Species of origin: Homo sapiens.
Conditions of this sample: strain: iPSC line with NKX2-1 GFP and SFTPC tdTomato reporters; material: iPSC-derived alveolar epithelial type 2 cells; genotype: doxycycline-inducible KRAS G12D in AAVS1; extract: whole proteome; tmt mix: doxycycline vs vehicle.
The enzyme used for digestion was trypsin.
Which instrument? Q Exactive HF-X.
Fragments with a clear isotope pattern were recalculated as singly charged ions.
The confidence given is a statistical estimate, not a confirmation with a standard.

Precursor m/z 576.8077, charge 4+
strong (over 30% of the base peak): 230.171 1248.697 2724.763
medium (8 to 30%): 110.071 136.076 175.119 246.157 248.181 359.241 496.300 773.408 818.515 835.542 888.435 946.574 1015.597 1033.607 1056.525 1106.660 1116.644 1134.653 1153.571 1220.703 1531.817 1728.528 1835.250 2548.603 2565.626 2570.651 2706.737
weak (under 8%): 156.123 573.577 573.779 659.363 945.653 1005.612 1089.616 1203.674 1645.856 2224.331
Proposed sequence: [TMT6plex]-SGSK[TMT6plex]QSTNPADNYHLAR
Assignment confidence: high
Mods: a TMT 6/10/11-plex tag on the N-terminus and a TMT 6/10/11-plex tag on K4
Formula: C92[13C]8H160N28[15N]2O32
Intensity explained: 59%
Cleavages seen: 12 of 16
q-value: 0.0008
Protein: Transcription initiation factor TFIID subunit 8 (TAF8, Q7Z7C8)
Order not shown by the fragments: S1-K4, P9-A10
Ion assignments: y1 (175.119) | y2 (246.157) | y3 (359.241) | y4 (496.300) | y5 (659.363) | y6 (773.408) | y7 (888.435) | y9 (1056.525) | b4 (818.515) | b5 (946.574) | b6 (1033.607) | b7 (1134.653) | b8 (1248.697) | b11 (1531.817) | b12 (1645.856) | b6-H2O (1015.597) | b7-H2O (1116.644) | a6 (1005.612) | a7 (1106.660) | a8 (1220.703) | imm(H) (110.071) | imm(Y) (136.076) | tag ion (230.171)